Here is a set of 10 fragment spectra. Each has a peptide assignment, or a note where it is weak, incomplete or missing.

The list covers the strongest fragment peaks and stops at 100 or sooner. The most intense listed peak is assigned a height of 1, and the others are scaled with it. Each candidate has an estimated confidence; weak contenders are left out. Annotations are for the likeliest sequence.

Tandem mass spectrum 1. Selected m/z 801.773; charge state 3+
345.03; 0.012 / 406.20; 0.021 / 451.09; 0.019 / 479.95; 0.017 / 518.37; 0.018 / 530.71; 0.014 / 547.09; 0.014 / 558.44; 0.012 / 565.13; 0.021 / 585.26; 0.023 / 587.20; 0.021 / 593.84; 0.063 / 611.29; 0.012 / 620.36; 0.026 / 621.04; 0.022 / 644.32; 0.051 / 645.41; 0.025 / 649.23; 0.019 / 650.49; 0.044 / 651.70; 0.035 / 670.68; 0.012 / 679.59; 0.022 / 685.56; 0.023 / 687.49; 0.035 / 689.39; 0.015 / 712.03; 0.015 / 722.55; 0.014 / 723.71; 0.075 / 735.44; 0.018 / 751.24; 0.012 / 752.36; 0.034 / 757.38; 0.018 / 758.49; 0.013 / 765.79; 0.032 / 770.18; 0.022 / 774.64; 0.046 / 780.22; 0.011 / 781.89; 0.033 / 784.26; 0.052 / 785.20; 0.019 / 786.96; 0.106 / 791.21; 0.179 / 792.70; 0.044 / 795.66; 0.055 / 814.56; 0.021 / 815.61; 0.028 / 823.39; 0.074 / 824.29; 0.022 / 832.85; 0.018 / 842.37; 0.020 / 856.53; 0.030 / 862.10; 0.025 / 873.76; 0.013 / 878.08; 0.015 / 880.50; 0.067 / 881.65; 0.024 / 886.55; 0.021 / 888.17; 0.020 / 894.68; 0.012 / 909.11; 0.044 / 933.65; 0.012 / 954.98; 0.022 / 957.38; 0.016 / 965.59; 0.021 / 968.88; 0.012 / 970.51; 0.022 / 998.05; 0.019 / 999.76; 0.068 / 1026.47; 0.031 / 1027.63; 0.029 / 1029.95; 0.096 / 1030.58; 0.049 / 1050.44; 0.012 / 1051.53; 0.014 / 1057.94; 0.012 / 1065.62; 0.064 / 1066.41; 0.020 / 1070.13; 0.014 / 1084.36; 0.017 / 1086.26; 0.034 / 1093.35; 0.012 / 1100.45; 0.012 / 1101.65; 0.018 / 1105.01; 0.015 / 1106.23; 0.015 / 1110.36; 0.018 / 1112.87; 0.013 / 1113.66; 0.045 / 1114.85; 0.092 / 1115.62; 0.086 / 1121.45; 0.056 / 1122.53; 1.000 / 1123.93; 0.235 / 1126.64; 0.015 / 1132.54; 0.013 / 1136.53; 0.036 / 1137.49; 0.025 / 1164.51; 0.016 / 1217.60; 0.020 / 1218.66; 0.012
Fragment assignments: none made
Sequences that fit: no peptide assigned

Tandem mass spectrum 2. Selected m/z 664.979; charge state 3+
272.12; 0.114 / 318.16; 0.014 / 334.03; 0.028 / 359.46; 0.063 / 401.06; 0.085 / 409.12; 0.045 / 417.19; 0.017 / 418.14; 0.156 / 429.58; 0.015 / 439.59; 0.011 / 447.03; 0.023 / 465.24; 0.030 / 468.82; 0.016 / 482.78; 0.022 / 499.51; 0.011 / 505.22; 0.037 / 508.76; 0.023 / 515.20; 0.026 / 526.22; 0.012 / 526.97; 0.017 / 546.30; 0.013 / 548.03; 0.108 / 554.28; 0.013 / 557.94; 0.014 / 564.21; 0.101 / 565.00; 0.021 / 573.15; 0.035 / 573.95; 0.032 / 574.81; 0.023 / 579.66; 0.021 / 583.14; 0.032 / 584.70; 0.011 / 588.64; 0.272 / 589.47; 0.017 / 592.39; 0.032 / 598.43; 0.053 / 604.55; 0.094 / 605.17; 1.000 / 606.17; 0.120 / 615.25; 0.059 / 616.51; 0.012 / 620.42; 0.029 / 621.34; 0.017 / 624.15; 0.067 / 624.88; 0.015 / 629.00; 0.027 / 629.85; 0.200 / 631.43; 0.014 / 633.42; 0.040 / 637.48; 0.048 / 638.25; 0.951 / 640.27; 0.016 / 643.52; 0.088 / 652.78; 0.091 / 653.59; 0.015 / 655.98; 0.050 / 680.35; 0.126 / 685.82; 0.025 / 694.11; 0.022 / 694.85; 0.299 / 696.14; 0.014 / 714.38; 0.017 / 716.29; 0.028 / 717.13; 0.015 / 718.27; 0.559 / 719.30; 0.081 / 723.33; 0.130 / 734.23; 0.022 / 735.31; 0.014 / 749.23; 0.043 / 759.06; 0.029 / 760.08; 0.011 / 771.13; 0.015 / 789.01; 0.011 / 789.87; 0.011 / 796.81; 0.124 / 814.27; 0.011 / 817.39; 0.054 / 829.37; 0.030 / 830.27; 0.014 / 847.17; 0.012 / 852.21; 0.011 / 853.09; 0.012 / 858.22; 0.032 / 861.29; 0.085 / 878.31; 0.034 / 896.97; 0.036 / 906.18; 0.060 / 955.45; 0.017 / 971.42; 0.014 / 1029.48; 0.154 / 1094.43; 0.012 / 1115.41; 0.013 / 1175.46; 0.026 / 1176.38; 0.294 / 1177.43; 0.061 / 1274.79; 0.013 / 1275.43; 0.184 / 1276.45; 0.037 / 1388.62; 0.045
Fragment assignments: y2 +PR at 272.12, y3 +E at 401.06, y4 +M[+15.9949] at 548.03, y5 +G at 605.17, y6 +L at 718.27, y7 +V at 817.39, y7^2+ at 409.12, y8^2+ +F at 482.78, y9 +C[+47.9847] at 1115.41, b1 +[+304.2071]-I at 418.14, b2 +S at 505.22, b4 +DE at 749.23, b5 +E at 878.31, b7 +C[+47.9847]F at 1176.38, b7^2+ at 588.64, b8 +V at 1275.43, b8^2+ at 638.25, b9 +L at 1388.62, b9^2+ at 694.85, b10^2+ +G at 723.33, b11^2+ +M[+15.9949] at 796.81, b12^2+ +E at 861.29, b7-H2O^2+ at 579.66, b9-H2O^2+ at 685.82, y5 isotope at 606.17, y6 isotope at 719.30, b7 isotope at 1177.43, b8 isotope at 1276.45
Sequences that fit:
- [+304.2071]-ISDEEC[+47.9847]FVLGM[+15.9949]EPR [uncertain]

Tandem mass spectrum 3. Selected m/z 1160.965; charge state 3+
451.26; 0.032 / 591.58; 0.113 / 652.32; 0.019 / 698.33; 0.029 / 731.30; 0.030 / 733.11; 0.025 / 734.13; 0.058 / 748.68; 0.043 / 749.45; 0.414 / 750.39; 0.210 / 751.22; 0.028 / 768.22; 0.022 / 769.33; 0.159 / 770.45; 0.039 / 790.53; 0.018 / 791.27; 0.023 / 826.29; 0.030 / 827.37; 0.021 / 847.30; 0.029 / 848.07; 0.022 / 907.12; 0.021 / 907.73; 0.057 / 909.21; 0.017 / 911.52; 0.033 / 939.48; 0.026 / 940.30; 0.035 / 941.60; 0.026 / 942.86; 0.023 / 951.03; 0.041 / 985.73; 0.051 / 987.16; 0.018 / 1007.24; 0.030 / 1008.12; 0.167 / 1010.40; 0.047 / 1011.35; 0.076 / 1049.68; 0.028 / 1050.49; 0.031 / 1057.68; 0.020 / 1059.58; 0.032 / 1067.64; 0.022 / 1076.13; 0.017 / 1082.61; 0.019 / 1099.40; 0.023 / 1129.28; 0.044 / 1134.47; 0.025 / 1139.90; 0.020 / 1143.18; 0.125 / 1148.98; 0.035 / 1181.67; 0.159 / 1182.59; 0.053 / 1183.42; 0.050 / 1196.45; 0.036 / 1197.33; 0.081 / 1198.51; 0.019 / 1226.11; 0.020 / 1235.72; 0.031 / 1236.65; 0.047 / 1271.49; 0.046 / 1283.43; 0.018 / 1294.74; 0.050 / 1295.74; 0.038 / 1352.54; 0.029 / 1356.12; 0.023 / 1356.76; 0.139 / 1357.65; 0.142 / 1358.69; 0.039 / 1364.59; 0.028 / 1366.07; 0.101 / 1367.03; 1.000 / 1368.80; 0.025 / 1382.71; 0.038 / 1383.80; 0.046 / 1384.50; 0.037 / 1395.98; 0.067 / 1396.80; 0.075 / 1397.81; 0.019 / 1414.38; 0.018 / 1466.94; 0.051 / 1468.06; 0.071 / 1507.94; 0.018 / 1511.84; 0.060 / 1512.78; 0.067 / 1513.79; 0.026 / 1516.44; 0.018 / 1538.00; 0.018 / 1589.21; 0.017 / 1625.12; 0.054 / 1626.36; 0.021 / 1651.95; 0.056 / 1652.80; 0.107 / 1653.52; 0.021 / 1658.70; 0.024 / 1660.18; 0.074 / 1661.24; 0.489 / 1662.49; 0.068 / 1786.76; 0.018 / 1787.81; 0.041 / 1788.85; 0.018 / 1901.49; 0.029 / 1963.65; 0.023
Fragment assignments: y1 +K[+304.2071] at 451.26, y4 +PSN at 749.45, y5 +K[+304.2071] at 1181.67, y5^2+ at 591.58, y6 +L at 1294.74, y7 +T at 1395.98, y8 +A at 1466.94, y14^2+ at 1099.40, y17^2+ +GES at 1235.72, y18^2+ +A at 1271.49, y20^2+ +GL at 1356.76, b4 at 769.33, b5 +G at 826.29, b6 +L at 939.48, b7 +A at 1010.40, b8 +G at 1067.64, b9 +E at 1196.45, b11 +SV at 1382.71, b12 +E at 1511.84, b13 +F at 1658.70, b14 +Q at 1786.76, b15^2+ +N at 951.03, b20^2+ at 1366.07, b11-H2O at 1364.59, b20-H2O^2+ or b20-NH3^2+ at 1357.65, y4 isotope at 750.39, b4 isotope at 770.45, y5 isotope at 1182.59, y6 isotope at 1295.74, b12 isotope at 1512.78
Sequences that fit:
- [+304.2071]-YGEDGLAGESVEFQNLATLK[+304.2071]PSNK[+304.2071] picked at isotope +1 [uncertain]
- [+304.2071]-YGEDGLAGESVEFQ[+0.9840]NLATLK[+304.2071]PSNK[+304.2071] [outside chance]
- [+304.2071]-YGEDGLAGESVEFQN[+0.9840]LATLK[+304.2071]PSNK[+304.2071] [outside chance]

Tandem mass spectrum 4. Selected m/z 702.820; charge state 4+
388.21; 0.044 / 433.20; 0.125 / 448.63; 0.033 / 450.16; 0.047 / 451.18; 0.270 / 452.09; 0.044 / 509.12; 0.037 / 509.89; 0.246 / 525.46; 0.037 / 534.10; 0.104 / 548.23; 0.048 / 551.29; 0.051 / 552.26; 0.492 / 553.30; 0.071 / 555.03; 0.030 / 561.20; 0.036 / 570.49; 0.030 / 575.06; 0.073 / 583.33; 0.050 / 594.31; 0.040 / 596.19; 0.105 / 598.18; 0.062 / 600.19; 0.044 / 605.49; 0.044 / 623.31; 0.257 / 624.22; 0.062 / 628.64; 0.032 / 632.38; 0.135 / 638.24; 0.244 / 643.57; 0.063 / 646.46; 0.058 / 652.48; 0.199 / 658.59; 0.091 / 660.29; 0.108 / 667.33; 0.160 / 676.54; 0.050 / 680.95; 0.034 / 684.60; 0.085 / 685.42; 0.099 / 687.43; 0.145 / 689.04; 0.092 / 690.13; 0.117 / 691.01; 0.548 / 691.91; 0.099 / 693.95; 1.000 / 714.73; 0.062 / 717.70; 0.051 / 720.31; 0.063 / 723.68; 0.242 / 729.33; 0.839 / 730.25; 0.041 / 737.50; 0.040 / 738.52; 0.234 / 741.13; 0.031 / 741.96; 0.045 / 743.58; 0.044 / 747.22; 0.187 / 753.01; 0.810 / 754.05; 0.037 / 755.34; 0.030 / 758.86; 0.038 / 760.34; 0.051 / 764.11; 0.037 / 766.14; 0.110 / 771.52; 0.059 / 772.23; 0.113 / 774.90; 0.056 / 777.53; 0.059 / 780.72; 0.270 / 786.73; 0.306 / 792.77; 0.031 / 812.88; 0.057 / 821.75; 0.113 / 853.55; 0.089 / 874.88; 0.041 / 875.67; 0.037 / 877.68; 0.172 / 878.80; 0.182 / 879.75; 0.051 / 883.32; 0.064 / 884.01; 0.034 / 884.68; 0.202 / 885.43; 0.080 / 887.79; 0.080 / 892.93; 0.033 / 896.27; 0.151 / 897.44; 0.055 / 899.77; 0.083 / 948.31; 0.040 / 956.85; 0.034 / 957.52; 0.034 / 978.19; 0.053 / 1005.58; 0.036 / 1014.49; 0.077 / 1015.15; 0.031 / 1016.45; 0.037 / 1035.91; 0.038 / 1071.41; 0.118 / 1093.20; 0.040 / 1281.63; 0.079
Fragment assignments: y1 +K[+304.2071] at 451.18, y2 +T at 552.26, y3 +A at 623.31, y6 +YDD at 1016.45, y8^2+ +WT at 652.48, y11^2+ +D[+37.9469]GE at 821.75, y13^2+ +GV at 899.77, y14^2+ +N at 956.85, y16^2+ +ND at 1071.41, b1 +[+304.2071]-Q at 433.20, b2 +Y at 596.19, b3 +A at 667.33, b5 +ND at 896.27, b9^2+ at 660.29, b10^2+ +G at 689.04, b11^2+ +E at 753.01, y4-H2O at 720.31, y1 isotope at 452.09, y2 isotope at 553.30, y3 isotope at 624.22, b5 isotope at 897.44
Sequences that fit:
- [+304.2071]-QYANDNGVDGEWTYDDATK[+304.2071] with a calcium ion in place of two protons (+37.947 Da); the site is not settled [probable]

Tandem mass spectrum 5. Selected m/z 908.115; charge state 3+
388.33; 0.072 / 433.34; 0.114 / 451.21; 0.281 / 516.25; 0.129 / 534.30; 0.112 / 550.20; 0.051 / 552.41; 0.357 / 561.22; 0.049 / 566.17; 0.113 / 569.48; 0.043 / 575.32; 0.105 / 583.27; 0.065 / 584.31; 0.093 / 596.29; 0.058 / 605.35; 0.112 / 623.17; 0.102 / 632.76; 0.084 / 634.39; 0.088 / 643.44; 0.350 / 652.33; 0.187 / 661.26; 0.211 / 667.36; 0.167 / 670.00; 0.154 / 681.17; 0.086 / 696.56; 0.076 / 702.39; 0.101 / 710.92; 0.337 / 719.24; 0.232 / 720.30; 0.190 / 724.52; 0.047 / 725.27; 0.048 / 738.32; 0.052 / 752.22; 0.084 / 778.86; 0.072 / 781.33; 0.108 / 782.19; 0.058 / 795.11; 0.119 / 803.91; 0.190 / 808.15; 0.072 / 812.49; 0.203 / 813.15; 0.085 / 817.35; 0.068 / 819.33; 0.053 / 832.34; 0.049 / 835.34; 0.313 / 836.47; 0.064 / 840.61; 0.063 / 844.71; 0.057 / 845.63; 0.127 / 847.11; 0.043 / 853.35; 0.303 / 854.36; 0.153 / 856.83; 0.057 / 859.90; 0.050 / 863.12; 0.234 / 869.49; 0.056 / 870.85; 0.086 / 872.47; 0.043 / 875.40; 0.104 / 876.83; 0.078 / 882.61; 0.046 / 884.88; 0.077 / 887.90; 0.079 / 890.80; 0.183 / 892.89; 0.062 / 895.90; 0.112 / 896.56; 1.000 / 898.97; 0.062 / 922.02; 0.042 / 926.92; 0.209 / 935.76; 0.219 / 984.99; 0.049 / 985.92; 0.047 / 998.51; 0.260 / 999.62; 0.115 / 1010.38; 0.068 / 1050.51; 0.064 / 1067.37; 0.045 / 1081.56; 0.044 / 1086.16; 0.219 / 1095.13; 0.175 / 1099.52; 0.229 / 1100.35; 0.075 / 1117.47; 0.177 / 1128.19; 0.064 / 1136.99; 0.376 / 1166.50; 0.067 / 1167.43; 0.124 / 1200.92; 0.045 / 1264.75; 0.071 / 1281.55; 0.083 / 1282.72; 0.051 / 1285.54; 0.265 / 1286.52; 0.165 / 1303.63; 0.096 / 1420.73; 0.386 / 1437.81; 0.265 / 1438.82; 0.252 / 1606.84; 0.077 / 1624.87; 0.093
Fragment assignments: none made
Sequences that fit: not identified

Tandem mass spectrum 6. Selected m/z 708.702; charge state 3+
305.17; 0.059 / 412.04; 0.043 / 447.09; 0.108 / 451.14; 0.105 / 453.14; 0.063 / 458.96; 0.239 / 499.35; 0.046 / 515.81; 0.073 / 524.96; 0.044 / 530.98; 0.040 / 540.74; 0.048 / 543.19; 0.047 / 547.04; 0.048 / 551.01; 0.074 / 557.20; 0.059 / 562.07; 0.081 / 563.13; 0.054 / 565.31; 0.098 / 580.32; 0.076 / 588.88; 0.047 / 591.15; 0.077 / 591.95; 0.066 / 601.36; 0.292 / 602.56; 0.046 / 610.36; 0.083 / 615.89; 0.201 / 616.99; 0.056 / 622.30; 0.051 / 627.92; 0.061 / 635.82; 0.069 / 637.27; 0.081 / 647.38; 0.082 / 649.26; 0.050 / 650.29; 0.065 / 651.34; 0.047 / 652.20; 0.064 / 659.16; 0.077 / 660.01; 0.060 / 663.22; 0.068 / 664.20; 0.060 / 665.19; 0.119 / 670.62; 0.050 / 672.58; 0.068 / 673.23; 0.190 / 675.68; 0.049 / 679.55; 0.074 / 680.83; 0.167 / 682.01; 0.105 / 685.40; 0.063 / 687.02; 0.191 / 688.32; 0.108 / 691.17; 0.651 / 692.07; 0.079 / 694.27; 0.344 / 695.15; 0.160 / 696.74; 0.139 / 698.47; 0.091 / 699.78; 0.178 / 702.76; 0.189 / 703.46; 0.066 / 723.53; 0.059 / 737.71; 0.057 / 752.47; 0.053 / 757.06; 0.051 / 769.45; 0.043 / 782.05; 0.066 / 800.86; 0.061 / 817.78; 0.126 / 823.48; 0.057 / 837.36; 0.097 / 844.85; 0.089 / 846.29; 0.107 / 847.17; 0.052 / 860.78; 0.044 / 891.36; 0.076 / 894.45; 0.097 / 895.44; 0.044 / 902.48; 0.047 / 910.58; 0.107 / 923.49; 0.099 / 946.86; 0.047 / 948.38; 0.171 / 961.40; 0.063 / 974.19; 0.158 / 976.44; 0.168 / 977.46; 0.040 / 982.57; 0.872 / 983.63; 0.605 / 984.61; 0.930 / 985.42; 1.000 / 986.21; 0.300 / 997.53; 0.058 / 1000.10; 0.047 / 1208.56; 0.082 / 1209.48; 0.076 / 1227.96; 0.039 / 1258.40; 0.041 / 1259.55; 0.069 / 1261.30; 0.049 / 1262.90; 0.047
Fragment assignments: y1 +K[+304.2071] at 451.14, y2 +E at 580.32, y4 +TA at 752.47, y5 +A at 823.48, y6 +A at 894.45, y9^2+ +AVD[+21.9819] at 601.36, y13^2+ at 817.78, b6 at 923.49, b9^2+ +AVD[+21.9819] at 615.89, b11^2+ +AA at 687.02, b14^2+ +TAE at 837.36, b7-H2O at 976.44, precursor-H2O^3+ at 702.76, y6 isotope at 895.44, b7-H2O isotope at 977.46
Sequences that fit:
- [+304.2071]-GETTTEAVDAATAEK[+304.2071] and a sodium ion in place of a proton (+21.982 Da), position not fixed by the fragments [uncertain]

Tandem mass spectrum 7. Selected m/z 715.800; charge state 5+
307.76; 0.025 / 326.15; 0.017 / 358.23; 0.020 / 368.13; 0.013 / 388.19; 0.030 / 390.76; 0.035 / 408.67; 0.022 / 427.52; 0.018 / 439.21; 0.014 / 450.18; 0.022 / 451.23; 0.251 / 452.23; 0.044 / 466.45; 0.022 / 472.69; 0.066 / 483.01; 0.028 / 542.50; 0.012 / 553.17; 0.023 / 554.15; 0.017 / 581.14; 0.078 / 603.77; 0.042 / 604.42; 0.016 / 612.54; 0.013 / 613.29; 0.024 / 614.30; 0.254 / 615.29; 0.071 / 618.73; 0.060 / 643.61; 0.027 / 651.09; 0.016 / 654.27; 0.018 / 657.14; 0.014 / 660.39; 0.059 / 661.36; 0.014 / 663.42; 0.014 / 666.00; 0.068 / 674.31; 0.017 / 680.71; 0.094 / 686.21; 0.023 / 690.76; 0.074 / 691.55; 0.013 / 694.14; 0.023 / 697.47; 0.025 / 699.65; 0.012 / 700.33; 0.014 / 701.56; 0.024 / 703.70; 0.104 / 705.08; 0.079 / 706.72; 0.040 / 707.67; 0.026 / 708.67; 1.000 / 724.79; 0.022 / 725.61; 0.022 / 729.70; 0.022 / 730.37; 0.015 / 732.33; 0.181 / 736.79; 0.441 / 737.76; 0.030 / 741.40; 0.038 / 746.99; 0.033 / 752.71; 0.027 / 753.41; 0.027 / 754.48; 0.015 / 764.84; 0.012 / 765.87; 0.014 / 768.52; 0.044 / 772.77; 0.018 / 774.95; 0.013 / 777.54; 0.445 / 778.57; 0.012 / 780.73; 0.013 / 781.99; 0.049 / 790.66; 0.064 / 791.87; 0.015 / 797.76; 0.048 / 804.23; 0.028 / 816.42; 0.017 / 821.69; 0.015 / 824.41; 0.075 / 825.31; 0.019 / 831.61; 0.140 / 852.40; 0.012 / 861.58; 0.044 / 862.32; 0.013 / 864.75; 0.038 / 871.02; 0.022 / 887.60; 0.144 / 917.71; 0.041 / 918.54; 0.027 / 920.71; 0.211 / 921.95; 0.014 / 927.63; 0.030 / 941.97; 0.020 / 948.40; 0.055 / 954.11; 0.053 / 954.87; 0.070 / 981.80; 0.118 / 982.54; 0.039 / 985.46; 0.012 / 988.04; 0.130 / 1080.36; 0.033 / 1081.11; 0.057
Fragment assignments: none made
Sequences that fit: unknown

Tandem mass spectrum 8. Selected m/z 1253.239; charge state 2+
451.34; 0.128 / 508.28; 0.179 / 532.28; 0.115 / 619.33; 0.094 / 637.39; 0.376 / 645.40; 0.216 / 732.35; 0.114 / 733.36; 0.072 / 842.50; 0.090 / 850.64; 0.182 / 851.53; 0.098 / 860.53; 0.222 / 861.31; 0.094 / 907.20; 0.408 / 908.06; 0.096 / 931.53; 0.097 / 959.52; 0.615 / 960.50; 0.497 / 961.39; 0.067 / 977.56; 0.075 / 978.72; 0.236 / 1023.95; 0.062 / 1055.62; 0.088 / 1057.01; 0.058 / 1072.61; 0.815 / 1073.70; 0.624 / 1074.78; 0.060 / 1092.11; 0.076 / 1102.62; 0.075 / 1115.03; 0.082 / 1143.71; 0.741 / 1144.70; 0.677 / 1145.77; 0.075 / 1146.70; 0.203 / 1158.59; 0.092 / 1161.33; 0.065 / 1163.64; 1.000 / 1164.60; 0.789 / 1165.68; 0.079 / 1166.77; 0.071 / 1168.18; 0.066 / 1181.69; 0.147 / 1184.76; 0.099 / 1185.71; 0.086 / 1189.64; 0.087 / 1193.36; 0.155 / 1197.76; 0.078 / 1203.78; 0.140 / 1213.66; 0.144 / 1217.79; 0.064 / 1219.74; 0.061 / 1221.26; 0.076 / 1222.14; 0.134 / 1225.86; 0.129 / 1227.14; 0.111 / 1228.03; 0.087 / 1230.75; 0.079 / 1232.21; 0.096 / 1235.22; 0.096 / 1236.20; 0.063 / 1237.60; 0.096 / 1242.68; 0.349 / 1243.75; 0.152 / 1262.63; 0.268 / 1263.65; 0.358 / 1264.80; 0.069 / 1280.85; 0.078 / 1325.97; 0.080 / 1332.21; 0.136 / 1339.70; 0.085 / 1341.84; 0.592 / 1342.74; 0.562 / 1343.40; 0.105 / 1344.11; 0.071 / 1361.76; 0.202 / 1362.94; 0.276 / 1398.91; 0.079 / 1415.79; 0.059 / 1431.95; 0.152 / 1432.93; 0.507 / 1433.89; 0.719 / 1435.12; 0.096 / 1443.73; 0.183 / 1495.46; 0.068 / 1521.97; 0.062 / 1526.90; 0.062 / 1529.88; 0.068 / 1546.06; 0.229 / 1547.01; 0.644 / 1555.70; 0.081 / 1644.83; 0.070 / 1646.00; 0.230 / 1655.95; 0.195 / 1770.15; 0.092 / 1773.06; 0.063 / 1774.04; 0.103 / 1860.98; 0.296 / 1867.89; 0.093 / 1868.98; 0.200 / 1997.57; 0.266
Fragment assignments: y1 +K[+304.2071] at 451.34, y2 +G at 508.28, y3 +E at 637.39, y5 +NV at 850.64, y6 +Q at 978.72, y8 +GQ at 1163.64, y9 +V at 1262.63, y10 +V at 1361.76, y11 +A at 1432.93, y12 +I at 1546.06, y13 +V at 1644.83, y14 +Q at 1773.06, b2 +[+304.2071]-IN at 532.28, b3 +I at 645.40, b4 +S at 732.35, b5 +Q at 860.53, b6 +V at 959.52, b7 +I at 1072.61, b8 +A at 1143.71, b9 +V at 1242.68, b10 +V at 1341.84, b11 +G at 1398.91, b12 +Q at 1526.90, y3-H2O at 619.33, y8-NH3 at 1146.70, y11-NH3 at 1415.79, b5-H2O at 842.50, b7-NH3 at 1055.62, b9-NH3 at 1225.86, a6 at 931.53, y5 isotope at 851.53, b7 isotope at 1073.70, b8 isotope at 1144.70, y8 isotope at 1164.60, b10 isotope at 1342.74
Sequences that fit:
- [+304.2071]-INISQVIAVVGQQNVEGK[+304.2071] picked at isotope +1 [probable]
Matched intensity: 55%
Bonds covered: 15 of 17
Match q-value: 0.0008

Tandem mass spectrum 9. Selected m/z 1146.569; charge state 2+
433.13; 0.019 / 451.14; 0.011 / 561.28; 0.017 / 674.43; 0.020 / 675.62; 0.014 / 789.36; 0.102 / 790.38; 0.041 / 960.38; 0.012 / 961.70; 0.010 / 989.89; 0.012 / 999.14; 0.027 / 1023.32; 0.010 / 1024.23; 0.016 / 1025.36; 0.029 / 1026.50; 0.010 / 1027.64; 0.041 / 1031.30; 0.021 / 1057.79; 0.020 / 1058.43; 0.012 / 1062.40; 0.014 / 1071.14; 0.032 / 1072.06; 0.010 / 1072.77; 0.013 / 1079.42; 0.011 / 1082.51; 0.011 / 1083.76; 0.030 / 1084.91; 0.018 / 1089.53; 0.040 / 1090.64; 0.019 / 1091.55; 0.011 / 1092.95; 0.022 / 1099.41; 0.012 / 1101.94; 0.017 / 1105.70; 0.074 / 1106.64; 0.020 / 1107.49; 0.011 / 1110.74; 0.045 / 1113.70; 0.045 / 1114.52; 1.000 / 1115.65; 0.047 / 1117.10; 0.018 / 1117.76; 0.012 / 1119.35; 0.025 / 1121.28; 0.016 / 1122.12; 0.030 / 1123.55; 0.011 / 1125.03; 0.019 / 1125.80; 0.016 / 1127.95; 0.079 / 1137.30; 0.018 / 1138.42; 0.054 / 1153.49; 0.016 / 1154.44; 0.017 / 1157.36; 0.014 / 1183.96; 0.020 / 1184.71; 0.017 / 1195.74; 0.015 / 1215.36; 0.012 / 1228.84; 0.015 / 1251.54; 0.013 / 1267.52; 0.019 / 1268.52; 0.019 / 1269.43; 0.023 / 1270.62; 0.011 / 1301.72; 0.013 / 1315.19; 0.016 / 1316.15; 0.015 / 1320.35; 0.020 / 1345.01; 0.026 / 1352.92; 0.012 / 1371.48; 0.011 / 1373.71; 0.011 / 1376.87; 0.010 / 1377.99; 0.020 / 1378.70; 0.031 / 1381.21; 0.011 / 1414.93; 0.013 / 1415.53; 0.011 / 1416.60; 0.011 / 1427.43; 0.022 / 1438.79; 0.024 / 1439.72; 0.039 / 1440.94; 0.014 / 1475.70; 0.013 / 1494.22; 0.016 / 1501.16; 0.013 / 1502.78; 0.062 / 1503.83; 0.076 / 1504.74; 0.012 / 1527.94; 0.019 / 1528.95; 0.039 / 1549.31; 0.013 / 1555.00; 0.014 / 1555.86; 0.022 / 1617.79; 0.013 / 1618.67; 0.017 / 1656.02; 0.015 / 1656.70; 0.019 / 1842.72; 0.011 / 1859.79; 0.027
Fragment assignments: y12 at 1502.78, b4 at 789.36, b7 +SFD at 1138.42, b4 isotope at 790.38
Sequences that fit:
- [+304.2071]-QQLDSFDEFIQM[+15.9949]SVQR picked at isotope +1 [probable]
Matched intensity: 8%
Bonds covered: 2 of 15
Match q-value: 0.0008

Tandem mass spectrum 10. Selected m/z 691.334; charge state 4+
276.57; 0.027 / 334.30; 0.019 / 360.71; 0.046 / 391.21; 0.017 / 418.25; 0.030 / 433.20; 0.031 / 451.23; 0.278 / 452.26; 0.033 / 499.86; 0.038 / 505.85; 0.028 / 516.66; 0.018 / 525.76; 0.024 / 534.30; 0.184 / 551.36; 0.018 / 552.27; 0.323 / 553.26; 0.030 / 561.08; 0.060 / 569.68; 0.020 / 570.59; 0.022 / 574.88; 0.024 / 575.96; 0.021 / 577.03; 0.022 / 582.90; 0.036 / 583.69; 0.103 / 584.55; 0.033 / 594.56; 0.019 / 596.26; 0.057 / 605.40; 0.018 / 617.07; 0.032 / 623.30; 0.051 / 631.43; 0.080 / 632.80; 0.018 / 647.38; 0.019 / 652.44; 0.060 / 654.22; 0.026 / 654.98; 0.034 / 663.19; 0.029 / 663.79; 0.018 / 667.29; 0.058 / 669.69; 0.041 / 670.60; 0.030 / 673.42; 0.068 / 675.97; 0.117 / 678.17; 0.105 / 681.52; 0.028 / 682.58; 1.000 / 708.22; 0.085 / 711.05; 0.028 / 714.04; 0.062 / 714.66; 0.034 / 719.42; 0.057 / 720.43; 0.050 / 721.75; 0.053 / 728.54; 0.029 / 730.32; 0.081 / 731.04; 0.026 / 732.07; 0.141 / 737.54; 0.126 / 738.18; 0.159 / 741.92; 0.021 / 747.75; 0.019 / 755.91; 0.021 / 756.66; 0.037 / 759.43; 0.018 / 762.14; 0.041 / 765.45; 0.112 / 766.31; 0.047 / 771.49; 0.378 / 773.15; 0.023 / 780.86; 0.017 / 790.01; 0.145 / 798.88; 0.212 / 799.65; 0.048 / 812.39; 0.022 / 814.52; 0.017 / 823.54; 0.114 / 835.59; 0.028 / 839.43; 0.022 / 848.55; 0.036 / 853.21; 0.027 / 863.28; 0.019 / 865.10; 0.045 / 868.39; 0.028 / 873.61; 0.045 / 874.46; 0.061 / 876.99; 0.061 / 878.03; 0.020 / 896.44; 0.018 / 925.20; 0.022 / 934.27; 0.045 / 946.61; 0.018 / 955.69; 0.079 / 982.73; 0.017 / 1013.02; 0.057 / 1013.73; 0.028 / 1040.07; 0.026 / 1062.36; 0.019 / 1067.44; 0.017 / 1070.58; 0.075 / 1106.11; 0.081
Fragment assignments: y1 +K[+304.2071] at 451.23, y2 +T at 552.27, y3 +A at 623.30, y4 +D at 738.18, y11^2+ at 798.88, b2 +[+304.2071]-QY at 596.26, b3 +A at 667.29, b8^2+ at 583.69, b12^2+ at 823.54, b17^2+ at 1106.11, y11-H2O^2+ at 790.01, y2-H2O or b7^2+ at 534.30, y10^2+ or b11^2+ at 730.32, y1 isotope at 452.26, y2 isotope at 553.26
Sequences that fit:
- [+304.2071]-QYANDNGVDGVWTYDDATK[+304.2071] with a sodium ion in place of a proton (+21.982 Da) (unlocalised) [probable]

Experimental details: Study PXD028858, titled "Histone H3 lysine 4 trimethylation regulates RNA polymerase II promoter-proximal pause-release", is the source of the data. The sample is from Mus musculus. Recorded for this sample: strain: E14 embryonic stem cells, DPY30-mAID; material: cells; extract: immunoprecipitate; mixed conditions: vehicle (DMSO) 0 h and auxin 8 h; anti-RNA polymerase II and IgG control pull-downs. enzyme=trypsin. Measured on Orbitrap Fusion Lumos (CID). Fragment tolerance: 0.5 m/z.